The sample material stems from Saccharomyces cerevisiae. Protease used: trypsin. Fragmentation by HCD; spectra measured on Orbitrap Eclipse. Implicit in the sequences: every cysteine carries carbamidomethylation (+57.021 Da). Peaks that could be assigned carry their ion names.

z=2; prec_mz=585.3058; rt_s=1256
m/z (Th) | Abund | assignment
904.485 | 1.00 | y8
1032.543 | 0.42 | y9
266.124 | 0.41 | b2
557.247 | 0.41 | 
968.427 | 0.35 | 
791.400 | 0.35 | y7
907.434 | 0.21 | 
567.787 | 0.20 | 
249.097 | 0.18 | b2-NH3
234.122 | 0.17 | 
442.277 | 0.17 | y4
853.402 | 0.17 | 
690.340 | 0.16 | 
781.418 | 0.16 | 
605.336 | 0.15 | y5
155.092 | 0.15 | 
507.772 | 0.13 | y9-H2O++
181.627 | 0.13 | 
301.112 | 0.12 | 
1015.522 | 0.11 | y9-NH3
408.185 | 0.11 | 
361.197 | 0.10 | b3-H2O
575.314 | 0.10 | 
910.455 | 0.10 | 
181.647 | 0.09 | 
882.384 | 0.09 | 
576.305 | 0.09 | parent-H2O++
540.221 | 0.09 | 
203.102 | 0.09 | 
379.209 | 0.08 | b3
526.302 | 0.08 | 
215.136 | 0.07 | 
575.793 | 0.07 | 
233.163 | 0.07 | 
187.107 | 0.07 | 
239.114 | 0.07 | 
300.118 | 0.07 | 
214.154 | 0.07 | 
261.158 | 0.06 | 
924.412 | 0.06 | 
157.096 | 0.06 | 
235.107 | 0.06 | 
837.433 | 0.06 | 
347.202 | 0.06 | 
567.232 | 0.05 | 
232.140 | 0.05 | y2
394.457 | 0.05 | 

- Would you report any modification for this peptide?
  No modifications to list.

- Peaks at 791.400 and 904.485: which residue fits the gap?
  The separation is 113.085, consistent with leucine or isoleucine (L/I) at residue mass 113.084.

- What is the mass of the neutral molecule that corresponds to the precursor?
  Neutral mass = 2 × (m/z − 1.00728) = 1168.597 Da.

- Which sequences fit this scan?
  HQLGEYPLGR, probability 0.99

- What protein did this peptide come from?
  Repressible alkaline phosphatase (PHO8, P11491), residues 196 to 205.

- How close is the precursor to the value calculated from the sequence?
  Taking 585.3067 as the calculated m/z, the error equals -1.6 ppm.